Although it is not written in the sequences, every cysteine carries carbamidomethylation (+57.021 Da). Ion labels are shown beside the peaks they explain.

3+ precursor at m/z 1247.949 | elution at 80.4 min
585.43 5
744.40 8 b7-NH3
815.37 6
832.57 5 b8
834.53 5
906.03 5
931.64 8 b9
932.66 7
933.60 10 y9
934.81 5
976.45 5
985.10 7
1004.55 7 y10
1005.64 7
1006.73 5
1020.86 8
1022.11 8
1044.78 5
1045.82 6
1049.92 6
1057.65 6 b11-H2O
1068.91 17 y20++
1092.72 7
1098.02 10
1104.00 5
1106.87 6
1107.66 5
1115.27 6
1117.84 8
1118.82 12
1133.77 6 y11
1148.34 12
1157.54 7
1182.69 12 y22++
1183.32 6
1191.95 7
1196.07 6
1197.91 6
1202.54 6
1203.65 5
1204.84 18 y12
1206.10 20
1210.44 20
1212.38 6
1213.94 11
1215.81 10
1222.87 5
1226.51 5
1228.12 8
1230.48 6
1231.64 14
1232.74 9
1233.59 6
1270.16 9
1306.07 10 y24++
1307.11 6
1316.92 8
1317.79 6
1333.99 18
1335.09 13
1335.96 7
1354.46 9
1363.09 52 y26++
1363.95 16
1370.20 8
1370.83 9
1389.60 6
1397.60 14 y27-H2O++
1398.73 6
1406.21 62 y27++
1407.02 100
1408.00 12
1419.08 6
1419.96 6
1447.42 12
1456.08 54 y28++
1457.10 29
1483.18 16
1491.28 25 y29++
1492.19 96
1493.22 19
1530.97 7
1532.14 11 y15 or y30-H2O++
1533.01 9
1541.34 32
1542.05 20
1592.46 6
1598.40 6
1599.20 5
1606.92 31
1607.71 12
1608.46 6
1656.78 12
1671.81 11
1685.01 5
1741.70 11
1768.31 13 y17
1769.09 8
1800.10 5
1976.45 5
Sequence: DGQTEMVAVSGGFVEVRPDHVTILAQ(deam)AAETAEGIDK (confidence 30%)
Measured neutral mass: 3740.825 Da

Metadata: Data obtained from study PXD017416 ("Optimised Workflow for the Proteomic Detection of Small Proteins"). The sample originates from Bacillus subtilis subsp. subtilis str. 168. Recorded for this sample: strain: 168 trp+; material: cells (intracellular proteins); extract: Lys-C digest; method: LTQ Orbitrap Elite, CID. For these spectra the fragmentation method was CID. Expect fragment mass errors of up to 0.5 m/z.